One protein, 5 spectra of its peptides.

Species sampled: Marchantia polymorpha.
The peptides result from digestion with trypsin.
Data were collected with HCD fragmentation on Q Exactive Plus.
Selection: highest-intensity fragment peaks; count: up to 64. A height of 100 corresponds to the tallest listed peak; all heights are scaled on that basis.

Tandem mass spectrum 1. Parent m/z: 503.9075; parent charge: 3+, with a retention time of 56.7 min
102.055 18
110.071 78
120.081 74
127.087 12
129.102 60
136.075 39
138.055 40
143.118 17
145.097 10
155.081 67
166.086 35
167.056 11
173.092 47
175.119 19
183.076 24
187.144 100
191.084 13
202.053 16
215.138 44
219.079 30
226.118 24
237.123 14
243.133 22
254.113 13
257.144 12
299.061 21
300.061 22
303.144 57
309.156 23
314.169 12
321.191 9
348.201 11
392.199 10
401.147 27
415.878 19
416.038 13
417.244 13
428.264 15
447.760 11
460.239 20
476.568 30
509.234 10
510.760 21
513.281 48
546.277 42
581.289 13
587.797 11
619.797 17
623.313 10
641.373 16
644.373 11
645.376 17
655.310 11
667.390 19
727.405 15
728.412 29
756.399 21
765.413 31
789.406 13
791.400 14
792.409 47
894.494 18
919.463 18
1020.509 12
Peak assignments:
Imm-H 110.071
Imm-F 120.081
y2 303.144
y4 513.281
a2 173.092
y9^2 546.277
Imm-Y 136.075
y1 166.086
int. AM[Oxidation] 219.079
b4-H2O 401.147
b2-H2O 183.076
y8^2 510.760
y6 756.399
y7^2 460.239
a1 102.055
y7 919.463
y10^2 619.797
y5 641.373
b3-H2O 254.113
int. AM[Oxidation]-CO 191.084
y8 1020.509
y4^2 257.144
int. PIH 348.201
y11^2 655.310
y10-CH4SO^2 587.797
y11-CH4SO^2 623.313
y5^2 321.191
Shortlist:
- EAAM[Oxidation]ATYDKPIHF (confidence 99%)

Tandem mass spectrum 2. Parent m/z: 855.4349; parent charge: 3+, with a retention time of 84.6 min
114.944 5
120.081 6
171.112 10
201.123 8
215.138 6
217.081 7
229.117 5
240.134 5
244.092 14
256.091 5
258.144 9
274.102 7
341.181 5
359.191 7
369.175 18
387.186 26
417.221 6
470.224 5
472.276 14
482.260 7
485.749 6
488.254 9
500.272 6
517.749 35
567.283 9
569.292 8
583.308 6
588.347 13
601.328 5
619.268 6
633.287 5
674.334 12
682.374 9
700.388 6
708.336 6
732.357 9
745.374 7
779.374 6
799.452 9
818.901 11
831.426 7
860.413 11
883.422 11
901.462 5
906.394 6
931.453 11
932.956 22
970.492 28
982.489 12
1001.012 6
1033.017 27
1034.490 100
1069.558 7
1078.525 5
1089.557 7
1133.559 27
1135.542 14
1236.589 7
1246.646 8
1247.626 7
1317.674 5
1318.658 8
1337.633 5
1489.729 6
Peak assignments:
y9 1034.490
y9^2 517.749
y9-CH4SO 970.492
y19^2 1033.017
y10 1133.559
b4 387.186
y17^2 932.956
b4-H2O 369.175
a5 472.276
int. GDA 244.092
y5 588.347
y18^2 982.489
y15^2 818.901
y16^2 883.422
b2 171.112
y10^2 567.283
b8 799.452
b7-H2O 682.374
b3 258.144
b13 1318.658
int. TV 201.123
y11 1246.646
b5-H2O 482.260
y10-CH4SO 1069.558
int. SE 217.081
a4 359.191
y14^2 745.374
y20^2 1089.557
int. GSE 274.102
b12 1247.626
b7 700.388
b5 500.272
y9-CH4SO^2 485.749
Imm-F 120.081
b6-H2O 583.308
int. IT 215.138
y13-NH3^2 708.336
y14 1489.729
y19-CH4SO^2 1001.012
y12 1317.674
b3-H2O 240.134
int. GSE-H2O 256.091
int. VE 229.117
Shortlist:
- LGSEITVVEFGDAIVPSM[Oxidation]DGEVRK (confidence 99%)

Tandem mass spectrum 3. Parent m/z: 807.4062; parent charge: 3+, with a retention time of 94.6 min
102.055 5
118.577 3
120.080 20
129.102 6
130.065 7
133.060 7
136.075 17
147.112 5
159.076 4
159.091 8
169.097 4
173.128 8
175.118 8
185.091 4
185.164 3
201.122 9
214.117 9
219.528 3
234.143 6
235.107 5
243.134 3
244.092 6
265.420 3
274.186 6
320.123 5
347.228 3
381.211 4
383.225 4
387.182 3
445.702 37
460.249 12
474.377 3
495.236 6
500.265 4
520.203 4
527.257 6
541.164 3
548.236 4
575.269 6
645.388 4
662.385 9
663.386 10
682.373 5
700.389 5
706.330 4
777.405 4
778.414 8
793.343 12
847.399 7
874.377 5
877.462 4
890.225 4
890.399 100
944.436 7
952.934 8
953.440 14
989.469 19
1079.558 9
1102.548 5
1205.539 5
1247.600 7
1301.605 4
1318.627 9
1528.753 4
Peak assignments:
y8 890.399
y8^2 445.702
Imm-F 120.080
y9 989.469
y7 793.343
y4 460.249
int. TV 201.122
b13 1318.627
y1 175.118
int. TV-CO 173.128
b12 1247.600
y2 274.186
y5 575.269
y9^2 495.236
int. GDA 244.092
b7-H2O 682.373
b7 700.389
int. FGD 320.123
Imm-E 102.055
y10 1102.548
int. PS 185.091
y6 706.330
b5 500.265
b4 387.182
int. EI 243.134
Shortlist:
- LGSEITVVEFGDAIVPSMDGEVR (confidence 98%)

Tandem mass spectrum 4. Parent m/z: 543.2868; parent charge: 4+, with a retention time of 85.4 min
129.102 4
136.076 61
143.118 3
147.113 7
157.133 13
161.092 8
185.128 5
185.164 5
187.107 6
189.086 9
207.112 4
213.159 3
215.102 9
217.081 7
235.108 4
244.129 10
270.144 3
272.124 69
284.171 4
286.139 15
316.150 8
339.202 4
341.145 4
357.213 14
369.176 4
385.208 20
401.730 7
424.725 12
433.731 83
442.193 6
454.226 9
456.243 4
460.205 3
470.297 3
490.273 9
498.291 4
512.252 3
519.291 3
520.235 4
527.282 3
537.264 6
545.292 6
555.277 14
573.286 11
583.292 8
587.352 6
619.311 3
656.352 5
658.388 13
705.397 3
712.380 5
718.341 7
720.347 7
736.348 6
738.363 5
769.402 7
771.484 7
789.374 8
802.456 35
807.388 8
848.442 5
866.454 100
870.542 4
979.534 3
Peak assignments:
y8 866.454
y8^2 433.731
int. VDG 272.124
Imm-Y 136.076
y8-CH4SO 802.456
y7^2 385.208
int. DGI 286.139
b6-H2O 555.277
int. AI-CO 157.133
b6 573.286
b2 189.086
y9^2 490.273
int. VD 215.102
b8-H2O 789.374
int. PGPM[Oxidation]LA 583.292
b8 807.388
a2 161.092
b7-H2O 718.341
y7 769.402
y1 147.113
y8-CH4SO^2 401.730
b7 736.348
int. SV 187.107
a6 545.292
b5-H2O 442.193
y6 712.380
int. VI-CO 185.164
int. AI 185.128
int. YA 235.108
y1-H2O 129.102
int. YA-CO 207.112
y2 284.171
b3-H2O 270.144
int. PGPM[Oxidation]L 512.252
prec-CH4SO^4 527.282
y9 979.534
b5 460.205
int. VI 213.159
Shortlist:
- TSVDGIYAIGDVIPGPM[Oxidation]LAHK (confidence 99%)

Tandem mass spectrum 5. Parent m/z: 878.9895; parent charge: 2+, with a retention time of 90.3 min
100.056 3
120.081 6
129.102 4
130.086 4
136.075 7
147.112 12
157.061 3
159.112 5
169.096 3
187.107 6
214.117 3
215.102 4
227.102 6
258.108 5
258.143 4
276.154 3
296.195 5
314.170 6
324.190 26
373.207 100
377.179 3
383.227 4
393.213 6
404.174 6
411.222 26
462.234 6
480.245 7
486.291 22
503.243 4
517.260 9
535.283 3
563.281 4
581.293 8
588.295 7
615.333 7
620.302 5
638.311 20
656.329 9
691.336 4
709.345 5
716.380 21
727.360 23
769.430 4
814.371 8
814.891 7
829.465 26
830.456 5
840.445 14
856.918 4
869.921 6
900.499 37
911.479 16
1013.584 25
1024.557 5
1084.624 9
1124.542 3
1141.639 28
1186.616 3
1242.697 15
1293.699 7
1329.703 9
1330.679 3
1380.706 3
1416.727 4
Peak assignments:
y3 373.207
y8 900.499
y11 1141.639
b3-NH3 324.190
y7 829.465
b4-NH3 411.222
y9 1013.584
b8-NH3 727.360
y4 486.291
y6 716.380
b10-NH3 911.479
y12 1242.697
b9-NH3 840.445
y1 147.112
b7-NH3 656.329
y10 1084.624
y5 615.333
int. VS 187.107
int. PE 227.102
b11-NH3 1024.557
int. VS-CO 159.112
y1-H2O 129.102
y1-NH3 130.086
y2-H2O 258.143
y2 276.154
int. VS-H2O 169.096
Shortlist:
- QIVSSTGALALTEIPEK (confidence 99%)

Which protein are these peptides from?
Dihydrolipoyl dehydrogenase (AXG93_2015s1160, A0A176W2X0).

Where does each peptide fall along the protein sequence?
QIVSSTGALALTEIPEK (212-228), LGSEITVVEFGDAIVPSMDGEVR (248-270), LGSEITVVEFGDAIVPSMDGEVRK (248-271), TSVDGIYAIGDVIPGPMLAHK (356-376), EAAMATYDKPIHF (507-519).

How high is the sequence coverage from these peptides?
Together they cover 75 out of 519 residues (14%).